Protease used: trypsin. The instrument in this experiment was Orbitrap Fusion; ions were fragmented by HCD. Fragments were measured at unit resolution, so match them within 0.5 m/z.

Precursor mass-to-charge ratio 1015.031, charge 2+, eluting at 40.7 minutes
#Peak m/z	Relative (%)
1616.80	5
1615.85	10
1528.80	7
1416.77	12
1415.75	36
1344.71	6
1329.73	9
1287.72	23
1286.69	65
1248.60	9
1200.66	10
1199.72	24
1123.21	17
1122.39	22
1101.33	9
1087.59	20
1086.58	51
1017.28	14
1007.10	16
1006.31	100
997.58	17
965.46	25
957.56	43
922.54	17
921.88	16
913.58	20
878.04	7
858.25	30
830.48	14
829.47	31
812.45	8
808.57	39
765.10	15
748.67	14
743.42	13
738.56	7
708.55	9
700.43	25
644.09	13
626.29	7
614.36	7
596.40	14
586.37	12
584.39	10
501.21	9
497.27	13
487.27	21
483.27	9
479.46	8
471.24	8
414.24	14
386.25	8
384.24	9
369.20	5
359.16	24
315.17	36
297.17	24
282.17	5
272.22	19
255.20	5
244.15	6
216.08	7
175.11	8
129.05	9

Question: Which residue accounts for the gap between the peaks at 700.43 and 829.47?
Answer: Gap: 129.04 | Match: glutamate (E) | Residue mass: 129.04

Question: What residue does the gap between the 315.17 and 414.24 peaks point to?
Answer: The peaks are 99.07 apart, matching valine (V) with residue mass 99.07.

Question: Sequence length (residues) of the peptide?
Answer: Its length is 18 residues.

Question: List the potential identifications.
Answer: VSQVSLESLEKENVQSPR
Chance of being right: 99%

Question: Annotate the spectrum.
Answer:
parent-H2O^2	1006.31
y11	1286.69
y9	1086.58
y8	957.56
y14^2	808.57
b3	315.17
y12	1415.75
y7	829.47
y15^2	858.25
y17^2	965.46
y6	700.43
y10	1199.72
b3-H2O	297.17
y3	359.16
y11 isotope	1287.72
y4	487.27
y9 isotope	1087.59
y2	272.22
y13^2	765.10
b6-H2O	596.40
b8	830.48
b4	414.24
b7	743.42
y11^2	644.09
y12 isotope	1416.77
y5	586.37
y14	1615.85
b5-H2O	483.27
y12^2	708.55
b5	501.21
b12	1329.73
b8-H2O or y7-NH3	812.45
a4	386.25
y1	175.11
y13	1528.80
b6	614.36
y2-NH3	255.20
y14 isotope	1616.80

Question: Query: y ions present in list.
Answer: y1, y2, y3, y4, y5, y6, y7, y8, y9, y10, y11, y12, y13, y14, y15 and y17.

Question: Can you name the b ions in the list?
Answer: b3, b4, b5, b6, b7, b8 and b12.